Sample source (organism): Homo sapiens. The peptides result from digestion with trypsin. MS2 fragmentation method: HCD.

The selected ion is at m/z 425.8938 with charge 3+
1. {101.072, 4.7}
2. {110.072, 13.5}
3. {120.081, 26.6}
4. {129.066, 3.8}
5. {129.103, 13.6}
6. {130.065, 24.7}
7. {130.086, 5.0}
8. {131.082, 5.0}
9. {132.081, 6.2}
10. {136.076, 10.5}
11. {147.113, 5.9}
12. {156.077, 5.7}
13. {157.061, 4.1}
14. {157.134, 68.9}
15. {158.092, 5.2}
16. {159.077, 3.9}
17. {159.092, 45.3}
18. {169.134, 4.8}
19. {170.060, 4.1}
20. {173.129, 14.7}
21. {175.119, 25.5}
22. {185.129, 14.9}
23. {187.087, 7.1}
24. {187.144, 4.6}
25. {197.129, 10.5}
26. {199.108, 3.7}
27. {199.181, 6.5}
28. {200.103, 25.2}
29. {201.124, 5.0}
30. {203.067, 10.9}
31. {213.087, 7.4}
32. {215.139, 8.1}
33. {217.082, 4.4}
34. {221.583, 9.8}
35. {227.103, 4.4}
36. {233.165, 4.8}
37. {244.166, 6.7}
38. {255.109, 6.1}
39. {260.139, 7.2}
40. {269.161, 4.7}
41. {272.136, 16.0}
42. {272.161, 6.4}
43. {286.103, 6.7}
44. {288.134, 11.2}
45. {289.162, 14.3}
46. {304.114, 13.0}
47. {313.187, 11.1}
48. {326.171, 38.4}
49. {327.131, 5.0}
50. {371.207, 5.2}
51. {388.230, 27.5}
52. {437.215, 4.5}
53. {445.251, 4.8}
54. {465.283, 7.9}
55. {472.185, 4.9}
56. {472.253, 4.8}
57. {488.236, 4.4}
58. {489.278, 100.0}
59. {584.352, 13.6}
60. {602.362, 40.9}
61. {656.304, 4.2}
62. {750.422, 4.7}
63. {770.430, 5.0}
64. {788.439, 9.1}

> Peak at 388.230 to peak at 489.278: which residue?
The difference is 101.048, which corresponds to threonine (T), residue mass 101.048.

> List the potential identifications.
AISDTWLTVNR
Assignment confidence: confident, 99%
Competing matches: none found

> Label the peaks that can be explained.
a2: 157.134
y1-NH3: 158.092
W immonium: 159.092
IS-CO internal: 173.129
y1: 175.119
b2: 185.129
LT-CO internal: 187.144
LT-H2O internal: 197.129
IS internal: 201.124
SD internal: 203.067
LT internal: 215.139
DT internal: 217.082
a3: 244.166
TW-CO internal: 260.139
y2-NH3: 272.136
b3: 272.161
SDT-H2O internal: 286.103
TW internal: 288.134
y2: 289.162
SDT internal: 304.114
y3-NH3: 371.207
y3: 388.230
y7^2+: 445.251
y4-NH3: 472.253
b5: 488.236
y4: 489.278
y5-H2O: 584.352
y5: 602.362
b6-H2O: 656.304
y6-H2O: 770.430
y6: 788.439

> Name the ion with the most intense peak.
m/z 489.278 is labelled y4, which refers to the last 4 residues (TVNR), charge 1+.

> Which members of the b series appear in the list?
b2, b3 and b5.

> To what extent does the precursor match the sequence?
theoretical_mz=425.8946; error=-1.8 ppm.

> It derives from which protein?
Islet cell autoantigen 1 (ICA1, Q05084), residues 148 to 158.